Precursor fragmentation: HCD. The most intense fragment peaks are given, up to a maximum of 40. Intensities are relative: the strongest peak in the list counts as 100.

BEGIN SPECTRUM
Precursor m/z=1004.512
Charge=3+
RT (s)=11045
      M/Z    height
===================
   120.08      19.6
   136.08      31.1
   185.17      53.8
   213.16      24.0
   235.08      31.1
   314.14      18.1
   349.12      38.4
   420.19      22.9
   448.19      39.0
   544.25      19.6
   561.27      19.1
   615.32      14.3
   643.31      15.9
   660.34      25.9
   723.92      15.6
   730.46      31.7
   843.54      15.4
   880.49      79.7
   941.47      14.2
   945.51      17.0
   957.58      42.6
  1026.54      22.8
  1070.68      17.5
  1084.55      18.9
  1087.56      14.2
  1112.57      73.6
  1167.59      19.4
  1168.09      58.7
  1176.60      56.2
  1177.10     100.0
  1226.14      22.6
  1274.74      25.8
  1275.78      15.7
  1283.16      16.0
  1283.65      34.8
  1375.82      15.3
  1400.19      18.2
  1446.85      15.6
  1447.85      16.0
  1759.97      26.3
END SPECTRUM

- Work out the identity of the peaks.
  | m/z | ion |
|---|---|
| 120.08 | immonium F |
| 136.08 | immonium Y |
| 185.17 | a2 |
| 213.16 | b2 |
| 235.08 | int. SM(ox) |
| 314.14 | int. PTD |
| 349.12 | int. SM(ox)N |
| 448.19 | int. VSM(ox)N |
| 544.25 | b5-NH3 |
| 561.27 | b5 |
| 643.31 | b6-NH3 |
| 660.34 | b6 |
| 723.92 | y13^2 |
| 730.46 | y6 |
| 843.54 | y7 |
| 880.49 | y16^2 |
| 957.58 | y8 |
| 1026.54 | y18^2 |
| 1070.68 | y9 |
| 1112.57 | y20^2 |
| 1167.59 | y21-H2O^2 |
| 1168.09 | y21-NH3^2 |
| 1176.60 | y21^2 |
| 1177.10 | y21^2 13C |
| 1226.14 | y22^2 |
| 1283.16 | y23^2 |
| 1375.82 | y12 |
| 1400.19 | y25^2 |
| 1446.85 | y13 |
| 1447.85 | y13 13C |
| 1759.97 | y16 |

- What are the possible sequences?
  LVSM(ox)NVQGDYEPTDATGFININSLRLK
Confidence: 0.99

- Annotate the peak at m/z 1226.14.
  Identity of m/z 1226.14: y22^2 - the last 22 residues (VQGDYEPTDATGFININSLRLK), charge 2+.

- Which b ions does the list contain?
  b2, b5 and b6.